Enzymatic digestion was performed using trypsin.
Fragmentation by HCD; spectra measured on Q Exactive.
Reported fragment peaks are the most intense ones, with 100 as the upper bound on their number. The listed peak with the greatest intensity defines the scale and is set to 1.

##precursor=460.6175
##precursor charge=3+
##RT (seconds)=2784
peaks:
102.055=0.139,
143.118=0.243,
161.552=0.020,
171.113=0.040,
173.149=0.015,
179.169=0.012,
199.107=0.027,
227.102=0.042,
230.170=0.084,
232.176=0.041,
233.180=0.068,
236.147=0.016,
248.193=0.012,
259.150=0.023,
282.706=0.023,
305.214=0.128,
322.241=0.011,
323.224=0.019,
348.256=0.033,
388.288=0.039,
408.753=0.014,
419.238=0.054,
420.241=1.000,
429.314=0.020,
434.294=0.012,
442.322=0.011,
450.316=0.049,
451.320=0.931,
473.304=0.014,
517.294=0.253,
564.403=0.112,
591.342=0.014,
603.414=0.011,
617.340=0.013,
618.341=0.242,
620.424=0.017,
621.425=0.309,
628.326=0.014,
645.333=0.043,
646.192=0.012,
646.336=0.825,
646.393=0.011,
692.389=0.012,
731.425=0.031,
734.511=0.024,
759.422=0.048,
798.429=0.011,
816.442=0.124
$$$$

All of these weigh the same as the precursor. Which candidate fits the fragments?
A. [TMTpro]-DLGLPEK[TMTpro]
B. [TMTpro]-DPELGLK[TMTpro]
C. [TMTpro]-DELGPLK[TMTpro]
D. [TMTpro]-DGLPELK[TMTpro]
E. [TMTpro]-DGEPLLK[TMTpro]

Pick B, [TMTpro]-DPELGLK[TMTpro]. Count the b and y ions that match: 2 for A, 10 for B, 5 for C, 5 for D and 5 for E.

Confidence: 99%
Peak identities:
* 102.055 = Imm-E
* 143.118 = internal LG-CO
* 171.113 = internal LG
* 199.107 = internal PE-CO
* 227.102 = internal PE
* 282.706 = y2^2
* 305.214 = cleaved tag
* 420.241 = b1
* 434.294 = y1-NH3
* 451.320 = y1
* 517.294 = b2
* 564.403 = y2
* 603.414 = y3-H2O
* 618.341 = a3
* 621.425 = y3
* 628.326 = b3-H2O
* 646.336 = b3
* 731.425 = a4
* 734.511 = y4
* 759.422 = b4
* 798.429 = b5-H2O
* 816.442 = b5